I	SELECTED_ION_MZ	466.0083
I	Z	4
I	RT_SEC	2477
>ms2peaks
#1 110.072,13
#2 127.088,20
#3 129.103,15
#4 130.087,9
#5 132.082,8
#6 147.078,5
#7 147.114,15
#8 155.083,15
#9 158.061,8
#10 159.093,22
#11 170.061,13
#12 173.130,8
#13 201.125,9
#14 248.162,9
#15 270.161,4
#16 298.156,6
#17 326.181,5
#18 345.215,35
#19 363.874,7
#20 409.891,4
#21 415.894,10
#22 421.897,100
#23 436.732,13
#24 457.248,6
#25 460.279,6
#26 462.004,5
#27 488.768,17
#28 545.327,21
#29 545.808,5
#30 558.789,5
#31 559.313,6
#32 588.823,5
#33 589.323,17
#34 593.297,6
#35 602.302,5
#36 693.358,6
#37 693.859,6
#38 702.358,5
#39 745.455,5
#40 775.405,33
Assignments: 147.114 y1 +K, 248.162 y2 +T, 345.215 y3 +P, 545.327 y5 +SI, 745.455 y7 +SI, 558.789 b9++, 602.302 b10++ +S, 702.358 b12++ +IS, 129.103 y1-H2O, 130.087 y1-NH3, 298.156 b2-NH3, 593.297 b10-H2O++, 693.358 b12-H2O++, 110.072 imm H, 159.093 imm W, 693.859 b12-H2O++ isotope
Peptide matches:
- WKELGHDLHSISIPTK (0.90)
PTMs: none
Calculated monoisotopic mass: 1859.9894 Da
Mass error: +7.9 ppm
Explained intensity: 36%
Bonds covered: 7 of 15
Protein match: Centrosome-associated protein 350 (CEP350, Q5VT06)
Residues: 2937-2952
Measured neutral mass: 1860.004 Da

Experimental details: The material is from Homo sapiens. Digestion was done with trypsin. Peptides were fragmented with HCD.